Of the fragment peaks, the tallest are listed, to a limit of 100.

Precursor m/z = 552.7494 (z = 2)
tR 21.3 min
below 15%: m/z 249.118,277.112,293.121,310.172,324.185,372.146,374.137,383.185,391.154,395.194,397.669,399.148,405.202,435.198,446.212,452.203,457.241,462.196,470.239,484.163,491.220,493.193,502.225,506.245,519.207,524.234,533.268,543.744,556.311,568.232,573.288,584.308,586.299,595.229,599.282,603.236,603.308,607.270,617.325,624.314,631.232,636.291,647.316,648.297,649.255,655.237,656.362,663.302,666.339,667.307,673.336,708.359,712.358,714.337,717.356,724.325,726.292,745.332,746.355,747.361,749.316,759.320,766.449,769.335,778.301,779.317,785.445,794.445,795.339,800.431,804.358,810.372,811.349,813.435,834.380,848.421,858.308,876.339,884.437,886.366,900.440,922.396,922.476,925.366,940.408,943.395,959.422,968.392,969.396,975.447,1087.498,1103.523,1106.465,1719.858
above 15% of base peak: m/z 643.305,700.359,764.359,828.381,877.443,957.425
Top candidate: FENAGEFKY - very strong
Share of listed intensity explained: 31% | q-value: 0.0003 | Taxon: Homo sapiens
Fragment annotation: a2 at 249.118, b2 at 277.112, y2 at 310.172, int. ENAG at 372.146, b3-NH3 at 374.137, b3 at 391.154, y3 at 457.241, b4 at 462.196, a5 at 491.220, b5 at 519.207, prec-H2O^2 at 543.744, b6-NH3 at 631.232, y5 at 643.305, y6 at 714.337, b7-NH3 at 778.301, b7 at 795.339, y7-H2O at 810.372, y7-NH3 at 811.349, y7 at 828.381, y8-NH3 at 940.408, y8 at 957.425

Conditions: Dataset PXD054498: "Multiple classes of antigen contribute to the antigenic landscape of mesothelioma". The biological material was derived from Homo sapiens. Sample conditions: material: pleural effusion cells; clinical group: epithelioid malignant pleural mesothelioma; extract: HLA class I peptides (W6/32 immunoprecipitation). Peptides analyzed as is, no protease digest. Analysis was carried out on Bruker Daltonics timsTOF series.